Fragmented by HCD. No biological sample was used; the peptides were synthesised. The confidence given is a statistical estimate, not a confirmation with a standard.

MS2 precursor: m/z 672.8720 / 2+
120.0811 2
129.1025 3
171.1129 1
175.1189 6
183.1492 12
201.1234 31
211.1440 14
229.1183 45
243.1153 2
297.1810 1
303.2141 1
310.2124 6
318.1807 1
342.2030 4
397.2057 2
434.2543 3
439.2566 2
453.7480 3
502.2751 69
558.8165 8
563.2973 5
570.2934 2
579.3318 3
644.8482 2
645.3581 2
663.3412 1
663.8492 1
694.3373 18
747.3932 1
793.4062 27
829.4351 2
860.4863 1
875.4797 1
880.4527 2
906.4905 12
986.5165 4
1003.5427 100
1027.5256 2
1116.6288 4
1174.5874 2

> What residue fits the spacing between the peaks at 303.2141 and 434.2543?
The gap amounts to 131.0402; the matching residue is methionine (M) at residue mass 131.0405.

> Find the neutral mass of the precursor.
Applying (m/z − 1.00728) × 2 yields 1343.729 Da.

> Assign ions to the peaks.
175.1189 -> y1 +R, 303.2141 -> y2 +K, 434.2543 -> y3 +M, 563.2973 -> y4 +E, 694.3373 -> y5 +M, 793.4062 -> y6 +V, 397.2057 -> y6^2+, 906.4905 -> y7 +L, 453.7480 -> y7^2+, 1003.5427 -> y8 +P, 502.2751 -> y8^2+, 1116.6288 -> y9 +I, 558.8165 -> y9^2+, 229.1183 -> b2 +DI, 342.2030 -> b3 +I, 439.2566 -> b4 +P, 986.5165 -> y8-17, 201.1234 -> a2, 183.1492 -> int. IP-28, 211.1440 -> int. IP, 310.2124 -> int. PLV, 570.2934 -> int. PLVME

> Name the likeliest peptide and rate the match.
DIIPLVMEMKR, 0.99

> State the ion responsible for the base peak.
m/z 1003.5427 represents y8, namely the last 8 residues (PLVMEMKR), charge 1+.

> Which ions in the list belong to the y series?
y1, y2, y3, y4, y5, y6, y7, y8 and y9.